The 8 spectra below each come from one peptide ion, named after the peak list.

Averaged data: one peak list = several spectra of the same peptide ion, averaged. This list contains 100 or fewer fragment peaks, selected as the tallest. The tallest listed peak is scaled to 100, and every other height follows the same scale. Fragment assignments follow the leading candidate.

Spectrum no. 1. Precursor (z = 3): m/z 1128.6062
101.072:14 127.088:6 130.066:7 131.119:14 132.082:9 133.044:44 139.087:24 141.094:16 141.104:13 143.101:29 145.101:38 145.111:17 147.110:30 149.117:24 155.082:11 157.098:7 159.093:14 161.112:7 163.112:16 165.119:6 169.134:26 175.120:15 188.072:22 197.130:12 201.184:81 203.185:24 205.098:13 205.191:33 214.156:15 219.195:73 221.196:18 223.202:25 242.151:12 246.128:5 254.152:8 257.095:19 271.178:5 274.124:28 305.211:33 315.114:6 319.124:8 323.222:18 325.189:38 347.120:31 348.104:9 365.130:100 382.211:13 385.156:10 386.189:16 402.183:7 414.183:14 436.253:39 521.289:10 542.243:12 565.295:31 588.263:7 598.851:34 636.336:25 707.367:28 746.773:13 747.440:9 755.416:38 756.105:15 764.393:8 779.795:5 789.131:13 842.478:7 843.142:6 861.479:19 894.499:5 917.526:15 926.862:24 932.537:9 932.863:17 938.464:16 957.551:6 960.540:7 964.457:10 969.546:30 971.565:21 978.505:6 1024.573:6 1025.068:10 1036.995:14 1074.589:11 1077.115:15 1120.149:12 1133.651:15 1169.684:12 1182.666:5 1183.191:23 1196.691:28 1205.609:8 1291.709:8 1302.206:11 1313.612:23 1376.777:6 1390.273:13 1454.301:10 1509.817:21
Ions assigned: 365.130 is y2, 133.044 is imm C(cam), 436.253 is b1, 755.416 is b9(2+), 325.189 is PNL internal, 598.851 is b6(2+), 305.211 is cleaved tag, 347.120 is y2-H2O, 565.295 is b2, 707.367 is b4, 1196.691 is b6, 636.336 is b3, 1183.191 is b14(2+), 971.565 is b10(2+), 1509.817 is b9, 1077.115 is b12(2+), 1133.651 is b13(2+), 101.072 is imm Q, 414.183 is VC[Carbamidomethyl]GP internal, 159.093 is imm W, 205.098 is y1, 382.211 is GPVQ internal, 1302.206 is y17-NH3(2+), 1291.709 is b16(2+), 254.152 is GPV internal, 764.393 is b5, 402.183 is QIC[Carbamidomethyl] internal, 588.263 is y4-H2O, 315.114 is C[Carbamidomethyl]GP internal, 1376.777 is b8-H2O
Top hit: [iTRAQ8plex]-MEAAGK[iTRAQ8plex]PTDK[iTRAQ8plex]PNLVC[Carbamidomethyl]GPVQIC[Carbamidomethyl]W
Estimated confidence: 99%
Close rivals: -

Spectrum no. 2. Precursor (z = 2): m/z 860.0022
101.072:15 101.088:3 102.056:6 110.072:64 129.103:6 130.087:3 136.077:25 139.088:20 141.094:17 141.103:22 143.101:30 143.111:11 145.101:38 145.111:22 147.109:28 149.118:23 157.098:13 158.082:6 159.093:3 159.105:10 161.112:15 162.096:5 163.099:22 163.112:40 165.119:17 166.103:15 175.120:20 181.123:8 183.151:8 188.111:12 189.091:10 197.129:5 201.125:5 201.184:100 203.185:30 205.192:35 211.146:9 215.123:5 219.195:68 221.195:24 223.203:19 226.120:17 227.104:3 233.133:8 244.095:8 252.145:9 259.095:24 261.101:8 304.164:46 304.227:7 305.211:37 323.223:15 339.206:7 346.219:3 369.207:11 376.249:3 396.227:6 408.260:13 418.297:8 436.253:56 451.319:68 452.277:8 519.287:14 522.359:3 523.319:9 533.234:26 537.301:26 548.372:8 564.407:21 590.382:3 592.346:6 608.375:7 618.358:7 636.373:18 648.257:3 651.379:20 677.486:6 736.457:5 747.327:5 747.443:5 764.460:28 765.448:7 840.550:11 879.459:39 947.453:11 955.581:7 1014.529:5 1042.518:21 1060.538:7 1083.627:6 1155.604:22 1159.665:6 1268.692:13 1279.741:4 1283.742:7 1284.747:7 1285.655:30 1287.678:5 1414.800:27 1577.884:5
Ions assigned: 451.319 is y1, 436.253 is b1, 879.459 is b5, 305.211 is cleaved tag, 537.301 is b2, 136.077 is imm Y, 1155.604 is b7, 1042.518 is b6, 564.407 is y2, 636.373 is b3, 101.072 is imm Q, 519.287 is b2-H2O, 408.260 is a1, 1268.692 is b8, 840.550 is y4, 608.375 is a3, 1284.747 is y8 M+1, 955.581 is y5, 1283.742 is y8, 618.358 is b3-H2O, 677.486 is y3, 1083.627 is y6, 1014.529 is a6
Top hit: [iTRAQ8plex]-MTVQDYLLK[iTRAQ8plex]
Estimated confidence: 99%
Close rivals: -

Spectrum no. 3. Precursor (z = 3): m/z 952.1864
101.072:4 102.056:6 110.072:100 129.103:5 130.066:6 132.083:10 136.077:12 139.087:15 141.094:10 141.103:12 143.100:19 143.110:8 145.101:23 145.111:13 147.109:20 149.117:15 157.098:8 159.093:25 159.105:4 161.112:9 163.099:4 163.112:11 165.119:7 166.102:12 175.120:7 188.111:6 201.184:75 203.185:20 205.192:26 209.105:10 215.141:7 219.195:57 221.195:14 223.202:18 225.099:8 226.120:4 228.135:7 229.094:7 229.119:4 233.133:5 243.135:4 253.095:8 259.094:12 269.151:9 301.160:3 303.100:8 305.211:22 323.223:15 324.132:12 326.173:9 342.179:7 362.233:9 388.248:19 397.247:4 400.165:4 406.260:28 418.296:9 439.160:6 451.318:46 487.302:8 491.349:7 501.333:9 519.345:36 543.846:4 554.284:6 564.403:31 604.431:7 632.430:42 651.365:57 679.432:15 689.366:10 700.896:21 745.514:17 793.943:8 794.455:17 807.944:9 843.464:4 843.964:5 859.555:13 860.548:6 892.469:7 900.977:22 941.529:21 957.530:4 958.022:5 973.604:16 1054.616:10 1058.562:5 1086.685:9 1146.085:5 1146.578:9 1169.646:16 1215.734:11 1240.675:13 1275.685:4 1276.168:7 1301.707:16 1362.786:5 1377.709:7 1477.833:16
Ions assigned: 110.072 is imm H, 451.318 is y1, 632.430 is b3, 519.345 is b2, 564.403 is y2, 406.260 is b1, 900.977 is b13(2+), 305.211 is cleaved tag, 941.529 is y5, 794.455 is y4, 745.514 is b4, 1477.833 is b10, 973.604 is b6, 1169.646 is y7, 679.432 is y3, 859.555 is b5, 1240.675 is y8, 324.132 is DHA internal, 1215.734 is b8, 1054.616 is y6, 689.366 is y9(2+), 807.944 is b11(2+), 501.333 is b2-H2O, 1146.578 is b17(2+) M+1, 1086.685 is b7, 491.349 is a2, 342.179 is LNN internal, 604.431 is a3, 892.469 is b13-NH3(2+), 439.160 is DHAD internal, 102.056 is imm E, 860.548 is b5 M+1, 843.964 is b12(2+) M+1, 958.022 is b14(2+) M+1, 1362.786 is b9, 1146.085 is b17(2+), 843.464 is b12(2+), 400.165 is FDH internal, 957.530 is b14(2+)
Top hit: [iTRAQ8plex]-TLILNNLEFDHADIFDDLK[iTRAQ8plex]
Estimated confidence: 99%
Close rivals: -

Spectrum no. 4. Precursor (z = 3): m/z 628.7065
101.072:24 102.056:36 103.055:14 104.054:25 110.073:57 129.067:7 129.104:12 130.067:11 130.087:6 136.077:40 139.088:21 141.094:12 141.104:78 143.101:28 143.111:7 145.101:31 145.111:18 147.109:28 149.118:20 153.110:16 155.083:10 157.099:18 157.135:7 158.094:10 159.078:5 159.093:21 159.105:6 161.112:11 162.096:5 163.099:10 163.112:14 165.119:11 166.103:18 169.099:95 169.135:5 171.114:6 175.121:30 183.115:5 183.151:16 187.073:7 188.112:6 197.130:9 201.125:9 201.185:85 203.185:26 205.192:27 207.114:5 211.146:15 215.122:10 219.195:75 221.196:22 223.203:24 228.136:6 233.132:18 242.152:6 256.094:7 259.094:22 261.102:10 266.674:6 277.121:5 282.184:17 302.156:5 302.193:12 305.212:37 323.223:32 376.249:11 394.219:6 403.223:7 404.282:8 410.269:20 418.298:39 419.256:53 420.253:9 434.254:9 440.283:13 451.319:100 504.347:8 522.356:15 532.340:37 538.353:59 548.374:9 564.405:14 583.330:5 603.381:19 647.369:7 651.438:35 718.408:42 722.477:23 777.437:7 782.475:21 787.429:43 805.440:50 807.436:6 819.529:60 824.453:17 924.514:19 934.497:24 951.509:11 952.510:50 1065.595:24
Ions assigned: 451.319 is y1, 819.529 is y5, 538.353 is y2, 419.256 is b1, 805.440 is b5, 952.510 is b6, 787.429 is b5-H2O, 718.408 is b4, 305.212 is cleaved tag, 532.340 is b2, 651.438 is y3, 934.497 is b6-H2O, 1065.595 is b7, 722.477 is y4, 410.269 is y5(2+), 603.381 is b3, 924.514 is a6, 282.184 is LPA internal, 420.253 is b1 M+1, 504.347 is a2, 777.437 is a5
Top hit: [iTRAQ8plex]-NIADSFLPALSK[iTRAQ8plex]
Estimated confidence: 99%
Close rivals: -

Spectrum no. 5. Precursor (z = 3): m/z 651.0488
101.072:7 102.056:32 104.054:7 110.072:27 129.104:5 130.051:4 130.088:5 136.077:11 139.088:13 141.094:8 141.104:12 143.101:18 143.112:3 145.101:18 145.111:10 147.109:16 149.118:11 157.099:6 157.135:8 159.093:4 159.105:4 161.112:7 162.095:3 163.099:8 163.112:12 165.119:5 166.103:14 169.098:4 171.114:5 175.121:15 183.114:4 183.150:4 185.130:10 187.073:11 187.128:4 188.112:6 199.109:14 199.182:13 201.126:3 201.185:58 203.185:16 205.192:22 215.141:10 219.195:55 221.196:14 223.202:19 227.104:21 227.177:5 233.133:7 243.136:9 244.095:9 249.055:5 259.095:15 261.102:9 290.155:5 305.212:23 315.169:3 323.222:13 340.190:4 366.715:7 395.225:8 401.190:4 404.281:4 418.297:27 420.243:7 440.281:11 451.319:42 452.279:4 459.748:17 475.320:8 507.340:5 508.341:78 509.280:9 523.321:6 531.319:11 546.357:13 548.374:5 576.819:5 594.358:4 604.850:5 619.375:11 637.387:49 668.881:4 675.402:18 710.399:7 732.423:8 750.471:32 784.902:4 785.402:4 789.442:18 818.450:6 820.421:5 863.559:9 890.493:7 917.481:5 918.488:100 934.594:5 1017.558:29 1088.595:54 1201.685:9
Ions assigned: 918.488 is b7, 508.341 is y2, 1088.595 is b9, 637.387 is y3, 451.319 is y1, 750.471 is y4, 102.056 is imm E, 1017.558 is b8, 418.297 is b1, 305.212 is cleaved tag, 675.402 is b4, 789.442 is b6, 546.357 is b3, 619.375 is y3-H2O, 1201.685 is b10, 244.095 is EGG internal, 863.559 is y5, 732.423 is b5, 475.320 is b2, 890.493 is a7, 934.594 is y6
Top hit: [iTRAQ8plex]-LGAEGGEVAIIEGK[iTRAQ8plex]
Estimated confidence: 99%
Close rivals: -

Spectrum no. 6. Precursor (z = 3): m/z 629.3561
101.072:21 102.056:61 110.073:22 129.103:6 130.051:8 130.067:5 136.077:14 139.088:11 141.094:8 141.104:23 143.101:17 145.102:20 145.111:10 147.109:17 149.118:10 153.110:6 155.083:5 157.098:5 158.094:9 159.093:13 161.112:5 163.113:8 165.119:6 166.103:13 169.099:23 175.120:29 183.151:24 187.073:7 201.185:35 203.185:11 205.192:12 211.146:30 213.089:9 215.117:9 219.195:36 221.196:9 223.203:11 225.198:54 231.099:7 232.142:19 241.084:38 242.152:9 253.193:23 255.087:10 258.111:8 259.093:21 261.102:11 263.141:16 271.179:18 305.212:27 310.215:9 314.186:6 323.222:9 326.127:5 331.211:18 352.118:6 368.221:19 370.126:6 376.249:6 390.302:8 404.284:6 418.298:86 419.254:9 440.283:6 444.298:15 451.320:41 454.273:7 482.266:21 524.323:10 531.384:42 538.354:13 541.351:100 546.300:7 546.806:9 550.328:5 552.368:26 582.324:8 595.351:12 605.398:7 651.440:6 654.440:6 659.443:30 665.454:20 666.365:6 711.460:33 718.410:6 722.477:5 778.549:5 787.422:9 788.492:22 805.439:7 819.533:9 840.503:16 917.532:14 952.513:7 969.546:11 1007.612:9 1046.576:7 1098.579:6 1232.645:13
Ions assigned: 541.351 is y5, 418.298 is b1, 102.056 is imm E, 531.384 is b2, 711.460 is y7, 659.443 is b3, 175.120 is y1, 305.212 is cleaved tag, 788.492 is b4, 101.072 is imm Q, 232.142 is y2, 331.211 is y3, 271.179 is y5(2+), 840.503 is y8, 444.298 is y4, 917.532 is b5, 1232.645 is b8, 969.546 is y9, 524.323 is y5-NH3, 310.215 is PLV internal, 158.094 is y1-NH3, 215.117 is y2-NH3, 390.302 is a1, 1046.576 is b6, 952.513 is y9-NH3, 654.440 is y6, 314.186 is y3-NH3, 1098.579 is y10
Top hit: [iTRAQ8plex]-LLQEEEEGLPLVGR
Estimated confidence: 99%
Close rivals: -

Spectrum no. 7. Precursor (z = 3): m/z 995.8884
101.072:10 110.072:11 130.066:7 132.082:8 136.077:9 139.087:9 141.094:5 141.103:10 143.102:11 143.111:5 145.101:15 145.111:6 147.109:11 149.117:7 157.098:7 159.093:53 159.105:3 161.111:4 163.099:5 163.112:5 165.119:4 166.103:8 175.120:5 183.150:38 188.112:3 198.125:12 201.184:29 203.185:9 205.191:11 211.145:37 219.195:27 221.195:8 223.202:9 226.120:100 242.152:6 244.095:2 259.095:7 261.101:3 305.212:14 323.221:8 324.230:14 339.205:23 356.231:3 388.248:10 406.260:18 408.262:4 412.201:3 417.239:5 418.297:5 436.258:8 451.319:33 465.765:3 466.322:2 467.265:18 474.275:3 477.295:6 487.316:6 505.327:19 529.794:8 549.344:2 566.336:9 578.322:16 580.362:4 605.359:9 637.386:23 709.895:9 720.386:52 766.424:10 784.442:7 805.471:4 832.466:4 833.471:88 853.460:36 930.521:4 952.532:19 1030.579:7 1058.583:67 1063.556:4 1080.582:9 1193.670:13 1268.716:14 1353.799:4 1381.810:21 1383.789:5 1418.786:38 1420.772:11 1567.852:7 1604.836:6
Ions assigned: 226.120 is PQ internal, 833.471 is b5, 1058.583 is b7, 159.093 is imm W, 720.386 is b4, 1418.786 is y10, 183.150 is LP-CO internal, 211.145 is LP internal, 853.460 is y5, 451.319 is y1, 339.205 is LPQ internal, 637.386 is y3, 1381.810 is b10, 952.532 is y6, 467.265 is PQLQ internal, 406.260 is b1, 324.230 is PLL internal, 1268.716 is b9, 305.212 is cleaved tag, 1193.670 is y8, 198.125 is PQ-CO internal, 101.072 is imm Q, 766.424 is y4, 1080.582 is y7, 566.336 is PQLQV internal, 709.895 is y10(2+), 605.359 is b3, 436.258 is LPQP internal, 1030.579 is a7, 242.152 is QL internal, 477.295 is b2, 930.521 is b6, 1063.556 is y7-NH3, 1353.799 is a10, 805.471 is a5, 580.362 is y2, 412.201 is WPQ internal, 549.344 is PQPLL internal, 244.095 is QD internal
Top hit: [iTRAQ8plex]-TAQDLPQPLLWPQLQVSEGEK[iTRAQ8plex]
Estimated confidence: 99%
Close rivals: -

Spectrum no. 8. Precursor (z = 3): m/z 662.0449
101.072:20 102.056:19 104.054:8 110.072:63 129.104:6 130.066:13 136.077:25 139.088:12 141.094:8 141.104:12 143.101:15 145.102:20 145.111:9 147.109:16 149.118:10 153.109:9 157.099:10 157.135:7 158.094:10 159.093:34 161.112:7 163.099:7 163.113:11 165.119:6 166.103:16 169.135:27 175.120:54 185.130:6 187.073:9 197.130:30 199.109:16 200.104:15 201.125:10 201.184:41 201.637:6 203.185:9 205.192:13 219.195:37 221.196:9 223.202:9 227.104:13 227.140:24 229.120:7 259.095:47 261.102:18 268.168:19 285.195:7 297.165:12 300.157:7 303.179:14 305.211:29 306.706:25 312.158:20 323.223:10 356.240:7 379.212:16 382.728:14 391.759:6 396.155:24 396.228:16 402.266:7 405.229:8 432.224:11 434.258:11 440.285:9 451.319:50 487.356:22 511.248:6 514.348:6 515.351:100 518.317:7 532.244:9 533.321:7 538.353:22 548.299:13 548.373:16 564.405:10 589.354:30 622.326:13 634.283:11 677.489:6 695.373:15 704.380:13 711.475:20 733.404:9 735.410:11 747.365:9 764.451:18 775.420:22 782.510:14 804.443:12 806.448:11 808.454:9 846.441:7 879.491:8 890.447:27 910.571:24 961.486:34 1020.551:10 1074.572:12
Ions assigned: 515.351 is b2, 175.120 is y1, 961.486 is y9, 589.354 is y5, 305.211 is cleaved tag, 890.447 is y8, 910.571 is b6, 775.420 is y7, 487.356 is a2, 711.475 is b4, 101.072 is imm Q, 268.168 is PVA internal, 396.228 is PVAQ internal, 379.212 is y7-H2O(2+), 782.510 is b5, 704.380 is y6, 1074.572 is y10, 735.410 is y14(2+), 158.094 is y1-NH3, 104.054 is imm M, 405.229 is y3, 402.266 is b1, 300.157 is LAD internal, 518.317 is y4
Top hit: [iTRAQ8plex]-PIPVAQLADADALMVR
Estimated confidence: 99%
Close rivals: -

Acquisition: The specimen is from Escherichia coli. Peptide fragmentation: HCD.